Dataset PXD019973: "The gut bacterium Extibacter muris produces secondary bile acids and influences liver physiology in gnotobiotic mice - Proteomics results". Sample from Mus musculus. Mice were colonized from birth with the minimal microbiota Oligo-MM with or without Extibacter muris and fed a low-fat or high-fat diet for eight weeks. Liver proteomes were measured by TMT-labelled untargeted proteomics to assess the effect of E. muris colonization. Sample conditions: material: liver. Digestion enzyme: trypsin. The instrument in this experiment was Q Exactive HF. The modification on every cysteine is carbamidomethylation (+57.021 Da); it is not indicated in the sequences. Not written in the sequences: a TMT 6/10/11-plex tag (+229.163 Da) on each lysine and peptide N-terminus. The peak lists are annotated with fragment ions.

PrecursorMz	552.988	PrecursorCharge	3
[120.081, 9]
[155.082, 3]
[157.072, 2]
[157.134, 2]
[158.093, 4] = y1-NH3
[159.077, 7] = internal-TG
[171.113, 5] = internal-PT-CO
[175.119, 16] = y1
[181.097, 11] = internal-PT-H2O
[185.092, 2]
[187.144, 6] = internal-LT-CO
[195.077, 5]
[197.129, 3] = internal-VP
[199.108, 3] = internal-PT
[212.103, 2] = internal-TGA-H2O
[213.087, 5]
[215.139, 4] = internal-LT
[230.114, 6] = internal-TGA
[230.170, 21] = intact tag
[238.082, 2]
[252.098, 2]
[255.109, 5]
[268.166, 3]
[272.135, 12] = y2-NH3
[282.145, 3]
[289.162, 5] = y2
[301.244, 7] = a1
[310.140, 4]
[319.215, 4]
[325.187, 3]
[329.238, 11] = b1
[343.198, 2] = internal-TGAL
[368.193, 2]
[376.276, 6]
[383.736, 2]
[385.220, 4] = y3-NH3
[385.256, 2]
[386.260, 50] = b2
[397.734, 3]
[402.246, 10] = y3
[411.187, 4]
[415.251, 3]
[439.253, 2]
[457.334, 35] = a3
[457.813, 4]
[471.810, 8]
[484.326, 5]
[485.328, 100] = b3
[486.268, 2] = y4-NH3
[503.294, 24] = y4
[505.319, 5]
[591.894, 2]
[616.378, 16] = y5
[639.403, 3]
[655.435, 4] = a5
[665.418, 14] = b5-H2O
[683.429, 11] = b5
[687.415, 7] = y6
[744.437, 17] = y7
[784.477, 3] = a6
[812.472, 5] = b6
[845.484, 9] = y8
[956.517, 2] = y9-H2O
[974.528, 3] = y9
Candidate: VGVPTETGALTLNR
Certainty: 99%
Next best: none
Modifications: only the fixed ones | Bond coverage: 12 of 13 | Source protein: 3-ketoacyl-CoA thiolase, mitochondrial (Acaa2, Q8BWT1) | Protein's organism: Mus musculus | Neutral mass: 1655.942 Da